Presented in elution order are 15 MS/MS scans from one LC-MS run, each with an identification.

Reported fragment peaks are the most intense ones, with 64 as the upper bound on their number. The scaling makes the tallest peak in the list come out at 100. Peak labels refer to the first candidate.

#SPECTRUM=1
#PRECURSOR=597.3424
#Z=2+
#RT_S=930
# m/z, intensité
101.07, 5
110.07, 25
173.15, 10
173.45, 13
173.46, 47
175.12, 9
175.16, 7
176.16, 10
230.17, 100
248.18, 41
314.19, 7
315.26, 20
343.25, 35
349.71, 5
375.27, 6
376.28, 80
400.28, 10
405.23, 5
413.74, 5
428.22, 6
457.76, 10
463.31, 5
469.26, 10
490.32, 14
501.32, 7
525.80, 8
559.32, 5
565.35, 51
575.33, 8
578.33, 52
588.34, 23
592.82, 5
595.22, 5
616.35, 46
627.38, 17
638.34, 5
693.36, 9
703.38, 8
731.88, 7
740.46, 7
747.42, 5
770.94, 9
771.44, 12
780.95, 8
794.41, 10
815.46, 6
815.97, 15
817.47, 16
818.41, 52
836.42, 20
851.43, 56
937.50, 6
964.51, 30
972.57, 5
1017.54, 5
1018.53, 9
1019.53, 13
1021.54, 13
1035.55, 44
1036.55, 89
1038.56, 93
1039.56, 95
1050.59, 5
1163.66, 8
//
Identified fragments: 376.28 y(1); 578.33 y(3); 693.36 y(4); 794.41 y(5); 851.43 y(6); 343.25 b(1); 400.28 b(2); 501.32 b(3); 616.35 b(4); 703.38 b(5); 818.41 b(6); 315.26 a(1); 588.34 parent-H2O 2+; 230.17 tag ion
Best hit: (+229.16)-LGTDSDK(+229.16)
Reliability: 99%
Error: -0.2 ppm
Backbone bonds with an ion: 6 of 6
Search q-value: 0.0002
Protein match: L-lactate dehydrogenase C chain (LDHC, P07864)

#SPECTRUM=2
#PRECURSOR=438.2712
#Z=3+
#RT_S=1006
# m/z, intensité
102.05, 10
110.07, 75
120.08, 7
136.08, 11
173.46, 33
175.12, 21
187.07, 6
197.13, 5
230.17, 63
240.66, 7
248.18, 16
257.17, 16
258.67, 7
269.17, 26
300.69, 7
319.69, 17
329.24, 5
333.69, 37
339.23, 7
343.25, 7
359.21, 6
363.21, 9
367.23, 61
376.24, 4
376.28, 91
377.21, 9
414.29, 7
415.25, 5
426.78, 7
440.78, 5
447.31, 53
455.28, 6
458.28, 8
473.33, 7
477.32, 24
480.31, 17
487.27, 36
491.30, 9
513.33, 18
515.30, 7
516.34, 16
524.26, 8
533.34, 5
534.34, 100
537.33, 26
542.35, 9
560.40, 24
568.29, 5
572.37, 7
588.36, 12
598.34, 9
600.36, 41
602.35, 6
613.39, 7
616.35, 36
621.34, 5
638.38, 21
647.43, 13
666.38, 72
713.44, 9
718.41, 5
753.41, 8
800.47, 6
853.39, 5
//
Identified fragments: 376.28 y(1); 513.33 y(2); 257.17 y(2) 2+; 300.69 y(3) 2+; 359.21 b(1); 487.27 b(2); 600.36 b(3); 713.44 b(4); 800.47 b(5); 572.37 a(3); 102.05 immonium E; 110.07 immonium H; 230.17 tag ion
Best hit: (+229.16)-EQLLSHK(+229.16)
Reliability: 99%
Error: +0.1 ppm
Backbone bonds with an ion: 6 of 6
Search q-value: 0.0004
Protein match: E3 ubiquitin-protein ligase listerin (LTN1, O94822)

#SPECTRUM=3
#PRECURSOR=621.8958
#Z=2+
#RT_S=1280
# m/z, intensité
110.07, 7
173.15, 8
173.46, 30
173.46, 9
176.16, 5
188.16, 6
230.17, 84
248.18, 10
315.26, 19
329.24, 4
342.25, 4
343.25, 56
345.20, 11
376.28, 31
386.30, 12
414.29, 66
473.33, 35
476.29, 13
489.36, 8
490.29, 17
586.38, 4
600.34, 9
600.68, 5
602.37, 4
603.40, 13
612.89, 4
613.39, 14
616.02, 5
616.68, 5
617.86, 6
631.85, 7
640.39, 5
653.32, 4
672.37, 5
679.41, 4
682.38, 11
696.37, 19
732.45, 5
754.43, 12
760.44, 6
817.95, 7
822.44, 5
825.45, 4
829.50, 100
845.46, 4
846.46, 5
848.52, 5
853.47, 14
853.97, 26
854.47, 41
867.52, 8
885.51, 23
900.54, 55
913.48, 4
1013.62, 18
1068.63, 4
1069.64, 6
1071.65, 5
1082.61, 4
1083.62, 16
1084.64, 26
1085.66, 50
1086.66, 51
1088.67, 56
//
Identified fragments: 376.28 y(1); 489.36 y(2); 603.40 y(3); 732.45 y(4); 829.50 y(5); 900.54 y(6); 343.25 b(1); 414.29 b(2); 640.39 b(4); 754.43 b(5); 867.52 b(6); 586.38 y(3)-NH3; 315.26 a(1); 386.30 a(2); 612.89 parent-H2O 2+; 613.39 parent-NH3 2+; 230.17 tag ion
Best hit: (+229.16)-LAPENLK(+229.16)
Reliability: 99%
Error: +1.7 ppm
Backbone bonds with an ion: 6 of 6
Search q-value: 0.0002
Protein match: Ciliary microtubule inner protein 2C (CIMIP2C, A6NJV1)

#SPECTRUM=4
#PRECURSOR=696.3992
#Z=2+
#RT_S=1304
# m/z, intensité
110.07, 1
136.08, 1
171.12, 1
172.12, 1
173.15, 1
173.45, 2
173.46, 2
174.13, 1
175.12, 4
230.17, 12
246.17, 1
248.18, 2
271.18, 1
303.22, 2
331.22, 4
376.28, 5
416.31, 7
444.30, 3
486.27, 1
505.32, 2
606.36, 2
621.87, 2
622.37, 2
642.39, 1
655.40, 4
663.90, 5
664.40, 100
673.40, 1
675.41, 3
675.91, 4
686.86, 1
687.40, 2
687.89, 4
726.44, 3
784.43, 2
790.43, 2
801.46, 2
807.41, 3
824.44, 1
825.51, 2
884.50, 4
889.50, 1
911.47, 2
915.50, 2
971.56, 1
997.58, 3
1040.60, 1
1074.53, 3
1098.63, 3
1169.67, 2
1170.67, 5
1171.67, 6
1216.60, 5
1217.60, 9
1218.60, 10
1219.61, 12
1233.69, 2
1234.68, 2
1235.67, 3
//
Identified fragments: 175.12 y(1); 673.40 y(6); 801.46 y(7); 331.22 b(1); 444.30 b(2); 790.43 b(5); 889.50 b(6); 271.18 y(2)-NH3; 486.27 y(4)-NH3; 784.43 y(7)-NH3; 884.50 y(8)-CH4SO; 997.58 y(9)-CH4SO; 655.40 b(4)-CH4SO; 726.44 b(5)-CH4SO; 825.51 b(6)-CH4SO; 1040.60 b(8)-CH4SO; 303.22 a(1); 416.31 a(2); 664.40 parent-CH4SO 2+; 687.40 parent-H2O 2+; 230.17 tag ion
Best hit: (+229.16)-TIM(+15.99)QAVSQIR
Reliability: 90%
Error: +2.4 ppm
Backbone bonds with an ion: 7 of 9
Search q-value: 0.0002
Protein match: Tektin-4 (TEKT4, Q8WW24)

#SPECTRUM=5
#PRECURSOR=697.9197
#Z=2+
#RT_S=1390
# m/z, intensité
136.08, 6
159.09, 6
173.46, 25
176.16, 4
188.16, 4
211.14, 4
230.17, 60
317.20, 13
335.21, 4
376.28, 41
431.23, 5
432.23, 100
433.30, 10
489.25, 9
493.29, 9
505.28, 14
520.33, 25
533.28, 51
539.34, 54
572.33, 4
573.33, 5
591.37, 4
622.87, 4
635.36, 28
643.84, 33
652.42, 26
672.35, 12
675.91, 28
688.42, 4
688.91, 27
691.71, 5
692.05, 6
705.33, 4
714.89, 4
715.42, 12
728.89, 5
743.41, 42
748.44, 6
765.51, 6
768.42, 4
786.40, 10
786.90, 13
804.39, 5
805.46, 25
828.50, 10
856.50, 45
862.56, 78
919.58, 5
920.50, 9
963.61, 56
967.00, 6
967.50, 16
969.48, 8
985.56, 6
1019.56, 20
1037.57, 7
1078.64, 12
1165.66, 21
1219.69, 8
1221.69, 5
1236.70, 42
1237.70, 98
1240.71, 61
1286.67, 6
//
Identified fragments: 376.28 y(1); 539.34 y(2); 652.42 y(3); 765.51 y(4); 862.56 y(5); 963.61 y(6); 1078.64 y(7); 317.20 b(1); 432.23 b(2); 533.28 b(3); 743.41 b(5); 856.50 b(6); 1019.56 b(7); 505.28 a(3); 715.42 a(5); 828.50 a(6); 688.91 parent-H2O 2+; 211.14 PL internal; 136.08 immonium Y; 230.17 tag ion
Best hit: (+229.16)-SDTPLIYK(+229.16)
Reliability: 99%
Error: +1.9 ppm
Backbone bonds with an ion: 7 of 7
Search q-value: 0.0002
Protein match: Isoleucine--tRNA ligase, cytoplasmic (IARS1, P41252)
Likely co-fragmented peptide: (+229.16)-NRPTSISWDGLDSGK(+229.16) (3+, m/z 697.71): 433.30 y(2); 520.33 y(3); 635.36 y(4); 748.44 y(5); 805.46 y(6); 985.56 b(7); 1286.67 b(9)

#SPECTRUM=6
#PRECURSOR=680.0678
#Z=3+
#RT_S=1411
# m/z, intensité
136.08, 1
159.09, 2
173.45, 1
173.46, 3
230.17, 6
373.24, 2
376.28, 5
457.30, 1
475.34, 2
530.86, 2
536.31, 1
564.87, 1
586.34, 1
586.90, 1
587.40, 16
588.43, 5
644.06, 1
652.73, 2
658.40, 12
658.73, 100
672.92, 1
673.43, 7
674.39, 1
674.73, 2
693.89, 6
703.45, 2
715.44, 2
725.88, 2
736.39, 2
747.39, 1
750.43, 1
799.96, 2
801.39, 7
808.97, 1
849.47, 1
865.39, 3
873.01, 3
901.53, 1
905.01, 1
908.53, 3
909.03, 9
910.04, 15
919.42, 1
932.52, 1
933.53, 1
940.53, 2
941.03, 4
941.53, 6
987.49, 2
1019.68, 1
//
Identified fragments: 376.28 y(1); 475.34 y(2); 588.43 y(3); 703.45 y(4); 530.86 y(5) 2+; 587.40 y(6) 2+; 865.39 b(6); 725.88 b(9) 2+; 801.39 b(6)-CH4SO; 373.24 a(2); 658.73 parent-CH4SO 3+; 674.39 parent-NH3 3+; 230.17 tag ion; 674.73 parent-NH3 3+ 13C
Best hit: (+229.16)-GNTTM(+15.99)DIK(+229.16)DLVK(+229.16)
Reliability: 99%
Error: +3.3 ppm
Backbone bonds with an ion: 6 of 11
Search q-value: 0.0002
Protein match: Calcium-binding tyrosine phosphorylation-regulated protein (CABYR, O75952)

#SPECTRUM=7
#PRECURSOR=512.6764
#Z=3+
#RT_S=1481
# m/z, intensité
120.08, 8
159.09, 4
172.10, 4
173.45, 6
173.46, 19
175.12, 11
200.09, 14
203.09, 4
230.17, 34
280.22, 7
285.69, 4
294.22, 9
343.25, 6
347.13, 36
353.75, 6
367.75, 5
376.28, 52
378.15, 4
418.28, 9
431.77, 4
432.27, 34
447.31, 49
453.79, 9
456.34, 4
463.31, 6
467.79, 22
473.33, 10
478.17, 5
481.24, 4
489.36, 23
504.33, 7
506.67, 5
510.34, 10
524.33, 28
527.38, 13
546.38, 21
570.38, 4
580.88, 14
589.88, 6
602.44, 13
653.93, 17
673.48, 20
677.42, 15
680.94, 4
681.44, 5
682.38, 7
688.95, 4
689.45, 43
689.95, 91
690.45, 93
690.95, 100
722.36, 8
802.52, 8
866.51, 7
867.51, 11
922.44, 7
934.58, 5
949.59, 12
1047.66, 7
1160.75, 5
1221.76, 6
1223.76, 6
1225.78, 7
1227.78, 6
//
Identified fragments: 376.28 y(1); 489.36 y(2); 602.44 y(3); 673.48 y(4); 802.52 y(5); 949.59 y(6); 294.22 b(1) 2+; 367.75 b(2) 2+; 432.27 b(3) 2+; 934.58 b(4); 467.79 b(4) 2+; 1047.66 b(5); 524.33 b(5) 2+; 1160.75 b(6); 580.88 b(6) 2+; 506.67 parent-H2O 3+; 120.08 immonium F; 230.17 tag ion
Best hit: (+229.16)-K(+229.16)FEALIK(+229.16)
Reliability: 99%
Error: +1.2 ppm
Backbone bonds with an ion: 6 of 6
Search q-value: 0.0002
Protein match: Sperm flagellar protein 2 (SPEF2, Q9C093)

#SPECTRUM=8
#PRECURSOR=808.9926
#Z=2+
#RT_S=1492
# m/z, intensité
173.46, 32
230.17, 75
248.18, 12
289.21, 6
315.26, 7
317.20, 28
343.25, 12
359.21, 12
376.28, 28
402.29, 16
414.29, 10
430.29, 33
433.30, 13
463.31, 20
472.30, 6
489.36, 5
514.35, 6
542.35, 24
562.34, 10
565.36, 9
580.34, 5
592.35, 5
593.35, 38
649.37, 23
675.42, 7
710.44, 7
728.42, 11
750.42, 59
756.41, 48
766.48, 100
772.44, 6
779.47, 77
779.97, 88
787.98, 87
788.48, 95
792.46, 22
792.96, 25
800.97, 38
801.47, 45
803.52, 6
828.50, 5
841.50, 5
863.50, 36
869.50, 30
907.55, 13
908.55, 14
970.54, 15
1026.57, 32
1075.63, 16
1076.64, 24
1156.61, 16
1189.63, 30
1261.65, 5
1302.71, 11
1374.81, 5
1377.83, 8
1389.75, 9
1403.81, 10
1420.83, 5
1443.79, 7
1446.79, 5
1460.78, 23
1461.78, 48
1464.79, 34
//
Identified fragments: 376.28 y(1); 489.36 y(2); 907.55 y(6); 1075.63 y(8); 343.25 b(1); 414.29 b(2); 542.35 b(3); 710.44 b(5); 593.35 y(9)-H2O 2+; 315.26 a(1); 514.35 a(3); 230.17 tag ion; 908.55 y(6) 13C
Best hit: (+229.16)-LAQPAPYSAIK(+229.16)
Reliability: 90%
Error: +0.2 ppm
Backbone bonds with an ion: 6 of 10
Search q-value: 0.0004
Protein match: Glyceraldehyde-3-phosphate dehydrogenase, testis-specific (GAPDHS, O14556)

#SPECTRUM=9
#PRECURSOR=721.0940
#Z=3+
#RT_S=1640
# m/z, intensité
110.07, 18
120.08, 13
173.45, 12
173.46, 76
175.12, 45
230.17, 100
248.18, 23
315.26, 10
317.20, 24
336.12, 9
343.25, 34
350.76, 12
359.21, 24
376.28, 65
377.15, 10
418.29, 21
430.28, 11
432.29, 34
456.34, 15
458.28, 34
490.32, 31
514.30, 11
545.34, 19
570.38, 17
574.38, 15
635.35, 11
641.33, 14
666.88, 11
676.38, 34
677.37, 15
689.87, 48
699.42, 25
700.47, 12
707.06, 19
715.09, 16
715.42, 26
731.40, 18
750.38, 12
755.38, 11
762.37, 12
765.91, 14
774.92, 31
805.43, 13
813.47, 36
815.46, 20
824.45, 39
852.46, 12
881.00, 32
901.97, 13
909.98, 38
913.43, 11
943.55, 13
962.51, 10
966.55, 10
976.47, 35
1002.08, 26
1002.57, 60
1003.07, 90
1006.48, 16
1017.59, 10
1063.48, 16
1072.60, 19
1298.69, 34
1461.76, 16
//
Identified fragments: 175.12 y(1); 700.47 y(6); 943.55 y(8); 1072.60 y(9); 1298.69 y(11); 1461.76 y(12); 343.25 b(1); 350.76 b(2) 2+; 432.29 b(3) 2+; 545.34 b(5) 2+; 666.88 b(7) 2+; 731.40 b(8) 2+; 774.92 b(9) 2+; 824.45 b(10) 2+; 881.00 b(11) 2+; 641.33 y(11)-NH3 2+; 765.91 b(9)-H2O 2+; 815.46 b(10)-H2O 2+; 315.26 a(1); 715.09 parent-H2O 3+; 715.42 parent-NH3 3+; 230.17 tag ion
Best hit: (+229.16)-LK(+229.16)YPEENESVLLLR
Reliability: 99%
Error: +1.9 ppm
Backbone bonds with an ion: 11 of 13
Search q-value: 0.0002
Protein match: Dynein axonemal heavy chain 3 (DNAH3, Q8TD57)

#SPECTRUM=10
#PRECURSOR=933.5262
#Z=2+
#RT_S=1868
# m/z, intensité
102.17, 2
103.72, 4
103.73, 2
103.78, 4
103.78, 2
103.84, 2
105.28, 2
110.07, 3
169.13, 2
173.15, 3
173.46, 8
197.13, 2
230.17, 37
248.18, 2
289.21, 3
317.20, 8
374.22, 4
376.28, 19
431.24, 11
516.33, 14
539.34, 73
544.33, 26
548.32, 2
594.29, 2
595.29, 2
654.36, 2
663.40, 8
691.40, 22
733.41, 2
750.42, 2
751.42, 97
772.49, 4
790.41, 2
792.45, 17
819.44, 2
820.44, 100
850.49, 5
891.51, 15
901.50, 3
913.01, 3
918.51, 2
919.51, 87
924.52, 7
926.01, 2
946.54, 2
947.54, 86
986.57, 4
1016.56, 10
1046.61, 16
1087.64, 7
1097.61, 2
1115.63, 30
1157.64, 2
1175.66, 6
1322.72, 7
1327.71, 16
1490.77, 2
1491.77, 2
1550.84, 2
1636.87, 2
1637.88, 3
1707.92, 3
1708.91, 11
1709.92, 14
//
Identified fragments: 376.28 y(1); 539.34 y(2); 654.36 y(3); 751.42 y(4); 850.49 y(5); 947.54 y(6); 1046.61 y(7); 1175.66 y(8); 1322.72 y(9); 317.20 b(1); 374.22 b(2); 431.24 b(3); 544.33 b(4); 691.40 b(5); 820.44 b(6); 919.51 b(7); 1016.56 b(8); 1115.63 b(9); 1327.71 b(11); 1490.77 b(12); 733.41 y(4)-H2O; 1157.64 y(8)-H2O; 901.50 b(7)-H2O; 1097.61 b(9)-H2O; 289.21 a(1); 516.33 a(4); 663.40 a(5); 792.45 a(6); 891.51 a(7); 1087.64 a(9); 924.52 parent-H2O 2+; 169.13 VP-CO internal; 197.13 VP internal; 230.17 tag ion; 1491.77 b(12) 13C
Best hit: (+229.16)-SGGLFEVPVPDYK(+229.16)
Reliability: 99%
Error: +2.0 ppm
Backbone bonds with an ion: 12 of 12
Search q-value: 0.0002
Protein match: Dynein axonemal heavy chain 17 (DNAH17, Q9UFH2)

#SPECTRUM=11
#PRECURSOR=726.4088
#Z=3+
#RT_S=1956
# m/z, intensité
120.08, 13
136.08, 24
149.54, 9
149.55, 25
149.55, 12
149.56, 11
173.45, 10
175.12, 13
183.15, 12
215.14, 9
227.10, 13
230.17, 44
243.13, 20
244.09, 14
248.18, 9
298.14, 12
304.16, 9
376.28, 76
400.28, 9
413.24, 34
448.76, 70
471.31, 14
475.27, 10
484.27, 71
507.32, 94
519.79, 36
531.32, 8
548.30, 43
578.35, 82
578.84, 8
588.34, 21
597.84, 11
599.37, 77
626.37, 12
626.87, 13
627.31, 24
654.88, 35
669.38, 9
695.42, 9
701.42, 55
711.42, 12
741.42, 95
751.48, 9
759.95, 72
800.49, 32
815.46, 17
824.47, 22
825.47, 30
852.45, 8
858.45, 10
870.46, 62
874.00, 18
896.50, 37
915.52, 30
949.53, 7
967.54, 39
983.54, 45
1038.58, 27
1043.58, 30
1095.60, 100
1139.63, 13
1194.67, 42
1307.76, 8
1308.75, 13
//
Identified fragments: 376.28 y(1); 507.32 y(2); 578.35 y(3); 741.42 y(4); 870.46 y(5); 983.54 y(6); 1139.63 y(8); 471.31 b(2); 599.37 b(3); 825.47 b(5); 896.50 b(6); 967.54 b(7); 1038.58 b(8); 1095.60 b(9); 1194.67 b(10); 1307.76 b(11); 852.45 y(5)-H2O; 949.53 b(7)-H2O; 215.14 LE-CO internal; 227.10 PE internal; 243.13 LE internal; 298.14 PEA internal; 136.08 immonium Y; 230.17 tag ion; 1308.75 b(11) 13C
Best hit: (+229.16)-LQQPEAAAGVLEYAMK(+229.16)
Reliability: 99%
Error: +3.6 ppm
Backbone bonds with an ion: 13 of 15
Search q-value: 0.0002
Protein match: Serine/threonine-protein kinase mTOR (MTOR, P42345)

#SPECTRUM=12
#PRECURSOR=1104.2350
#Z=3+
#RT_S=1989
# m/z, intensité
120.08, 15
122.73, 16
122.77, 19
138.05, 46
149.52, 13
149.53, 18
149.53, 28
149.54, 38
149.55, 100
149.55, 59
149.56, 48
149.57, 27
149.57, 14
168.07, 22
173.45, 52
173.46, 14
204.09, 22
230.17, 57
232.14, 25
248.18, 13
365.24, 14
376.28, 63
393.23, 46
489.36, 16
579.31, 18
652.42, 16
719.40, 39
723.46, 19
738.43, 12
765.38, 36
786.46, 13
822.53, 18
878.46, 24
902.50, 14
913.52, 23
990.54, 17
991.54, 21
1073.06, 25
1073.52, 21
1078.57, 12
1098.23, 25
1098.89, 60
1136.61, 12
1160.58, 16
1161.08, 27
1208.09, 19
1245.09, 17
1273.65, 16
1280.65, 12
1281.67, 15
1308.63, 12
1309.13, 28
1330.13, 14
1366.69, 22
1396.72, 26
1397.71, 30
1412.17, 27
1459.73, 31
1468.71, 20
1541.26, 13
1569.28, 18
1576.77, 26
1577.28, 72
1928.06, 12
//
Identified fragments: 376.28 y(1); 489.36 y(2); 652.42 y(3); 723.46 y(4); 822.53 y(5); 719.40 y(10) 2+; 1160.58 y(17) 2+; 1273.65 y(19) 2+; 1366.69 y(21) 2+; 1459.73 y(22) 2+; 393.23 b(1); 579.31 b(2); 765.38 b(4); 878.46 b(5); 991.54 b(6); 1078.57 b(7); 1245.09 b(18) 2+; 1330.13 b(20) 2+; 365.24 a(1); 1098.23 parent-H2O 3+; 120.08 immonium F; 230.17 tag ion; 1161.08 y(17) 2+ 13C
Best hit: (+229.16)-YWGEIISQQYNFDRDNTEVAYLK(+229.16)
Reliability: 99%
Error: +3.6 ppm
Backbone bonds with an ion: 12 of 22
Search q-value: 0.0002
Protein match: Insulin-degrading enzyme (IDE, P14735)

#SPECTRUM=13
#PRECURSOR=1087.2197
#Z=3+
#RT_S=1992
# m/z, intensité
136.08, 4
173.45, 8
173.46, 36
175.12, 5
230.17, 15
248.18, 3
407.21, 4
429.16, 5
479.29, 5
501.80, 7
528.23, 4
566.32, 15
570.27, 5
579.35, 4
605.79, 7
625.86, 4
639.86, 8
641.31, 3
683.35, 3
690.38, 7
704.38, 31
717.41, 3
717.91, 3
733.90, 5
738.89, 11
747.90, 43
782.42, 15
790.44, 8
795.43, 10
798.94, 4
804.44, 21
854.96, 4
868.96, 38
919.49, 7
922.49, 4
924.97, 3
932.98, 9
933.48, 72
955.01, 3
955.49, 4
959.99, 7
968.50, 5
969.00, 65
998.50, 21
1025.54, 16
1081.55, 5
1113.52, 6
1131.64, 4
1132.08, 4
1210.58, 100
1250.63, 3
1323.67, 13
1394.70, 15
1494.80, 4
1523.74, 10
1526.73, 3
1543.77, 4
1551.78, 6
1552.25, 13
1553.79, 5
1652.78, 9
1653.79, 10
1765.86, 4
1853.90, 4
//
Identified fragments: 175.12 y(1); 407.21 y(3); 570.27 y(4); 683.35 y(5); 782.42 y(6); 998.50 y(8); 1113.52 y(9); 1210.58 y(10); 605.79 y(10) 2+; 1323.67 y(11); 1394.70 y(12); 1523.74 y(13); 1652.78 y(14); 1765.86 y(15); 501.80 b(5) 2+; 1131.64 b(6); 566.32 b(6) 2+; 639.86 b(7) 2+; 704.38 b(8) 2+; 1494.80 b(9); 747.90 b(9) 2+; 804.44 b(10) 2+; 868.96 b(11) 2+; 933.48 b(12) 2+; 969.00 b(13) 2+; 1025.54 b(14) 2+; 738.89 b(9)-H2O 2+; 795.43 b(10)-H2O 2+; 924.97 b(12)-NH3 2+; 959.99 b(13)-H2O 2+; 429.16 PDTD internal; 528.23 PDTDV internal; 641.31 PDTDVL internal; 136.08 immonium Y; 230.17 tag ion; 1653.79 y(14) 13C
Best hit: (+229.16)-GTK(+229.16)QEEFESIEEALPDTDVLYMTR
Reliability: 99%
Error: +0.0 ppm
Backbone bonds with an ion: 17 of 23
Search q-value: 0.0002
Protein match: Multifunctional protein CAD (CAD, P27708)

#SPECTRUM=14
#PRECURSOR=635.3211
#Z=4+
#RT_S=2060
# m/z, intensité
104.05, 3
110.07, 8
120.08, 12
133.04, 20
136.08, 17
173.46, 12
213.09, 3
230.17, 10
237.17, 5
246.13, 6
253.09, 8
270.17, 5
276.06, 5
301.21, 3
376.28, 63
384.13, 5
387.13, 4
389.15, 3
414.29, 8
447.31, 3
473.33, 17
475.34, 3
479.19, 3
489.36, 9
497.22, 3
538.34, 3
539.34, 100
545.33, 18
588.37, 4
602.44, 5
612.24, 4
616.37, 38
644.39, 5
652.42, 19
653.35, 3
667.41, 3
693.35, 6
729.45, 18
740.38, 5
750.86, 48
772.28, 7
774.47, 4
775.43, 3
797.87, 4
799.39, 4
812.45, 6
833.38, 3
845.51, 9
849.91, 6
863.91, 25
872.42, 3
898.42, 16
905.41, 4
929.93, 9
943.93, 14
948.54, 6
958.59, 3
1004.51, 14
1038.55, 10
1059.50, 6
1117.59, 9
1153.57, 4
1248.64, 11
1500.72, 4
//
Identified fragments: 376.28 y(1); 539.34 y(2); 270.17 y(2) 2+; 652.42 y(3); 812.45 y(4); 1038.55 y(6); 1153.57 y(7); 905.41 y(12) 2+; 301.21 b(1); 414.29 b(2); 545.33 b(3); 616.37 b(4); 729.45 b(5); 1004.51 b(7); 1117.59 b(8); 1248.64 b(9); 693.35 b(10) 2+; 1500.72 b(11); 750.86 b(11) 2+; 799.39 b(12) 2+; 863.91 b(13) 2+; 943.93 b(14) 2+; 588.37 a(4); 213.09 DP internal; 253.09 HD internal; 276.06 C(+57.02)D internal; 384.13 MHD internal; 387.13 PEC(+57.02) internal; 389.15 LC(+57.02)D internal; 479.19 HDPE internal; 497.22 DLMH internal; 104.05 immonium M; 110.07 immonium H; 133.04 immonium C(cam); 136.08 immonium Y; 230.17 tag ion
Best hit: (+229.16)-ALMALC(+57.02)DLMHDPEC(+57.02)IYK(+229.16)
Reliability: 99%
Error: -0.1 ppm
Backbone bonds with an ion: 15 of 16
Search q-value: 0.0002
Protein match: Radial spoke head 14 homolog (RSPH14, Q9UHP6)

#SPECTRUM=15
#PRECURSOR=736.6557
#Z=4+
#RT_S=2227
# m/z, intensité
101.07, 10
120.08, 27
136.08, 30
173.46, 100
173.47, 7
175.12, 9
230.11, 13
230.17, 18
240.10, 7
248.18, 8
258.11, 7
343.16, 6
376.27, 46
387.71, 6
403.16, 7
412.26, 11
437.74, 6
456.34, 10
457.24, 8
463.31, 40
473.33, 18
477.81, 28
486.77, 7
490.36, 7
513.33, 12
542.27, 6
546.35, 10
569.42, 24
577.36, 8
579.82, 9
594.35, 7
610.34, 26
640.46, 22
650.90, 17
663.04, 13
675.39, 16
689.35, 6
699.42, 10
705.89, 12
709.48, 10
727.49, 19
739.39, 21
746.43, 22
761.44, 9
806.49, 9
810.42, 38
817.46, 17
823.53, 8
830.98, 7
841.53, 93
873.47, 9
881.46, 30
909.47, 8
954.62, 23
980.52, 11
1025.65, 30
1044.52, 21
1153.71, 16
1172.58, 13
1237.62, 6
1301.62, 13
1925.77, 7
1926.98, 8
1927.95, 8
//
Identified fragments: 376.27 y(1); 463.31 y(2); 610.34 y(3); 739.39 y(4); 810.42 y(5); 881.46 y(6); 1044.52 y(7); 1172.58 y(8); 1301.62 y(9); 456.34 b(2); 569.42 b(3); 640.46 b(4); 727.49 b(5); 841.53 b(6); 954.62 b(7); 1025.65 b(8); 1153.71 b(9); 546.35 y(3)-CH4SO; 675.39 y(4)-CH4SO; 746.43 y(5)-CH4SO; 817.46 y(6)-CH4SO; 980.52 y(7)-CH4SO; 1237.62 y(9)-CH4SO; 709.48 b(5)-H2O; 823.53 b(6)-H2O; 230.11 TQ internal; 240.10 QE-H2O internal; 258.11 QE internal; 101.07 immonium Q; 120.08 immonium F; 136.08 immonium Y; 230.17 tag ion
Best hit: (+229.16)-ILLASNLAQFLTQEQYAAEM(+15.99)SK(+229.16)
Reliability: 99%
Error: +3.7 ppm
Backbone bonds with an ion: 17 of 21
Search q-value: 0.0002
Protein match: 1-phosphatidylinositol 4,5-bisphosphate phosphodiesterase zeta-1 (PLCZ1, Q86YW0)

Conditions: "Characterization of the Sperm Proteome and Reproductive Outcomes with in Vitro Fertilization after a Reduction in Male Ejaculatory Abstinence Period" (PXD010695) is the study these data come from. The sample derives from Homo sapiens. Experimental condition: material: sperm from semen; clinical group: normal. Proteins were digested with trypsin. Instrument used: Orbitrap Fusion. Fragmentation used: HCD.